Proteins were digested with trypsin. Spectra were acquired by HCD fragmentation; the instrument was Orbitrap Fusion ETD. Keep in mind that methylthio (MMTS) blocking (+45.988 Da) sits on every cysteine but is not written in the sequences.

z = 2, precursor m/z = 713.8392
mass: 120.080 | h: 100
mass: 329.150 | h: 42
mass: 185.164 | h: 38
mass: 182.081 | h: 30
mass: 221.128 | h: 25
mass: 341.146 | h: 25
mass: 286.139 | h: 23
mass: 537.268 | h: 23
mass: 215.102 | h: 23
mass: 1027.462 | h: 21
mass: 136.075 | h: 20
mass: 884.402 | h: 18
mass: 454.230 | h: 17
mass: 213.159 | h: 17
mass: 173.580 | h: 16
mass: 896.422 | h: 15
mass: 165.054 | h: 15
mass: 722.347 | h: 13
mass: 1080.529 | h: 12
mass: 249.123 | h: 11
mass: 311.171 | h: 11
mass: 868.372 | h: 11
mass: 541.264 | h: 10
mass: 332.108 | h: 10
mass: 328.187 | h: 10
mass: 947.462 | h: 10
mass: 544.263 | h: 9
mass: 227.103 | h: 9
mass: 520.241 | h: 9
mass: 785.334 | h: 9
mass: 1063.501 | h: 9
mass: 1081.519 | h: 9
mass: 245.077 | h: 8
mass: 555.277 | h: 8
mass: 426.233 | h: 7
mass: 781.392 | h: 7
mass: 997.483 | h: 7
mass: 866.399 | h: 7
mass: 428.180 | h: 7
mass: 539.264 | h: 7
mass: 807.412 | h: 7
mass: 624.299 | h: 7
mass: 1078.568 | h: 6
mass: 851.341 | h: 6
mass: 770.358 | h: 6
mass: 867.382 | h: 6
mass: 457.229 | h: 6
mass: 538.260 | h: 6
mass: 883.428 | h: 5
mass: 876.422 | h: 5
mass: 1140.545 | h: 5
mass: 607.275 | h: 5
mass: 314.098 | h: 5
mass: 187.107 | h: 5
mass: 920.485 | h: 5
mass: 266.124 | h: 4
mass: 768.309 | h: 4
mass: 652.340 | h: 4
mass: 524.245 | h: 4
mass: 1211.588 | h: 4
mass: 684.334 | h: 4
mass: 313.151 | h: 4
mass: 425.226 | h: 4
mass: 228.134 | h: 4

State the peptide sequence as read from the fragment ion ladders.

Since the precursor at m/z 713.8392 has charge 2+, its neutral mass is 1425.664 Da.

y series, C-terminal residue first, counted from water plus a proton (19.018):
y1 182.081: +163.063 = Y
y2 329.150: +147.069 = F
y ion 883.428: +554.278 = an open gap
Remainder from the last y ion to MH+: 543.24 = an open gap

b-ion ladder, read starting at the N-terminus, from a single proton (1.007):
b2 213.159: +212.152 = a gap (could be L/I + V, in either order)
b3 328.187: +115.028 = D
b4 457.229: +129.042 = E
b5 544.263: +87.034 = S
b7 770.358: +226.095 = a gap (could be E + P, in either order)
b8 884.402: +114.044 = N
b9 997.483: +113.081 = L/I
Last b ion to MH+ minus water: 411.18 = an open gap

Given the precursor mass, the b ion at 997.483 and the y ion at 329.150 break bonds that are 101.05 apart: T

Sequence with mass gaps: [212.152 Da]DES[226.095 Da]NLTFY. L stands for leucine or isoleucine, which have the same mass.

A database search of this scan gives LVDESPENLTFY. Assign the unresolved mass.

The gap of 212.152 is LV, calculated 212.152.
The gap of 226.095 is PE, calculated 226.095.
Its calculated mass is 1425.666 Da, and the precursor gives 1425.664.

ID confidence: firm
What each peak is: [(120.080, "F immonium"), (136.075, "Y immonium"), (182.081, "y1"), (185.164, "a2"), (187.107, "int VD-28"), (213.159, "b2"), (215.102, "int VD"), (221.128, "int TF-28"), (227.103, "int PE"), (228.134, "int NL"), (245.077, "int DE"), (249.123, "int TF"), (314.098, "int DES-18"), (328.187, "b3"), (329.150, "y2"), (332.108, "int DES"), (341.146, "int PEN"), (428.180, "int SPEN"), (454.230, "int PENL"), (457.229, "b4"), (544.263, "b5"), (555.277, "int PENLT"), (770.358, "b7"), (866.399, "b8-18"), (867.382, "b8-17"), (883.428, "y7"), (884.402, "b8"), (997.483, "b9"), (1080.529, "b10-18")]